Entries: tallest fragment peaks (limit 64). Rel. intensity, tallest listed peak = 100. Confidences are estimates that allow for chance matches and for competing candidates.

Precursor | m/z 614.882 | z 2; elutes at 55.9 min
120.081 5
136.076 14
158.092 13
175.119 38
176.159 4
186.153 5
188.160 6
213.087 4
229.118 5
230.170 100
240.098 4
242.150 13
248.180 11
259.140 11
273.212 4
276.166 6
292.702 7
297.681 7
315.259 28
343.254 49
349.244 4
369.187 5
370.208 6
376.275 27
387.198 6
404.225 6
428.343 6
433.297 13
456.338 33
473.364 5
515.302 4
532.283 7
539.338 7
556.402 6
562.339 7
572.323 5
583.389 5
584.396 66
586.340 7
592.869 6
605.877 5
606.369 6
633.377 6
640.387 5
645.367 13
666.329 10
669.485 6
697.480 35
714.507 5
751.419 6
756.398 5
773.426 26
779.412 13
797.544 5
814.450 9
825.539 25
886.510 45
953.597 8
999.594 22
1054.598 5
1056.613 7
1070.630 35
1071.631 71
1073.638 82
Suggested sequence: [+229.1629]-LIQLQQTR [almost certain]
PTMs: a TMT 6/10/11-plex tag on the N-terminus
Intensity explained: 56%
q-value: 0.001
From protein: Maternal effect protein staufen (stau, P25159)
Residues: 716-723
Neutral mass: 1227.749 Da
Order not fixed by the main ion series: none
Explained peaks: [(158.092, "y1-NH3"), (175.119, "y1"), (230.170, "tag ion"), (242.150, "int. IQ"), (259.140, "y2-NH3"), (276.166, "y2"), (315.259, "a1"), (343.254, "b1"), (370.208, "int. QLQ"), (387.198, "y3-NH3"), (404.225, "y3"), (428.343, "a2"), (456.338, "b2"), (532.283, "y4"), (556.402, "a3"), (584.396, "b3"), (605.877, "p-H2O++"), (606.369, "p-NH3++"), (645.367, "y5"), (669.485, "a4"), (697.480, "b4"), (756.398, "y6-NH3"), (773.426, "y6"), (797.544, "a5"), (825.539, "b5"), (886.510, "y7"), (953.597, "b6")]

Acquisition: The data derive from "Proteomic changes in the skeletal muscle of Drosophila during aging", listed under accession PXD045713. The sample was taken from Drosophila melanogaster. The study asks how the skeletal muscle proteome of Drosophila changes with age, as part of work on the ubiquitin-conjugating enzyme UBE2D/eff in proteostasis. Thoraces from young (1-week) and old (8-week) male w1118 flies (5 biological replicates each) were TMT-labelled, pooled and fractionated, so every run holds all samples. Sample details: run type: fraction series; strain: w1118; material: thorax (skeletal muscle), male; mixed conditions: age 1 week and 8 weeks; fraction: 8. Cleaved with trypsin. Mass spectrometer Orbitrap Fusion, fragmentation HCD.